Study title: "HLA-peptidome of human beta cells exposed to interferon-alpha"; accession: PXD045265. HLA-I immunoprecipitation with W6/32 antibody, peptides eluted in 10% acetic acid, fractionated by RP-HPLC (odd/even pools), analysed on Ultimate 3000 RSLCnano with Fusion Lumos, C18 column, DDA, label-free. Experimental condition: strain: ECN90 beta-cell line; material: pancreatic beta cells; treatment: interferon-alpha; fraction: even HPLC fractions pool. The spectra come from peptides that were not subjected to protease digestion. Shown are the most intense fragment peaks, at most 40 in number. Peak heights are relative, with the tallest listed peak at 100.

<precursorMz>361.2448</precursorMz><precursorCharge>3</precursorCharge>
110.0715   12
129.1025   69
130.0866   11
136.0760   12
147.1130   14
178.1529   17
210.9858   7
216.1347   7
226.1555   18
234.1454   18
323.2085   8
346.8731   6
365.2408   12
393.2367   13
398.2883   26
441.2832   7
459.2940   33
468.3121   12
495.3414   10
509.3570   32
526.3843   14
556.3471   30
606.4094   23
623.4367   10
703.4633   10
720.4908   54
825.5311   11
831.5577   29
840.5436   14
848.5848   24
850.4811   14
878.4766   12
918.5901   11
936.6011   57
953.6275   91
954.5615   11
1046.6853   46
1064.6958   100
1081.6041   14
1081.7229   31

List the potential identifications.
KIRKPPKSK
Reliability: very strong, 99%

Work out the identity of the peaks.
y8 = 953.6275; y1-H2O = 129.1025; y8-NH3 = 936.6011; b6 = 720.4908; y4 = 459.2940; b4-NH3 = 509.3570; parent = 1081.7229; y5 = 556.3471; b7-NH3 = 831.5577; b3 = 398.2883; b7 = 848.5848; b5-NH3 = 606.4094; y2 = 234.1454; int KP = 226.1555; y1 = 147.1130; b4 = 526.3843; y7 = 840.5436; b8++ = 468.3121; b8-NH3 = 918.5901; y1-NH3 = 130.0866; b6-NH3 = 703.4633; b5 = 623.4367; int IRKP = 495.3414; int KPP = 323.2085; y2-H2O = 216.1347; y4-H2O = 441.2832

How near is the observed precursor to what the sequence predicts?
Taking 361.2450 as the calculated m/z, the error equals -0.5 ppm.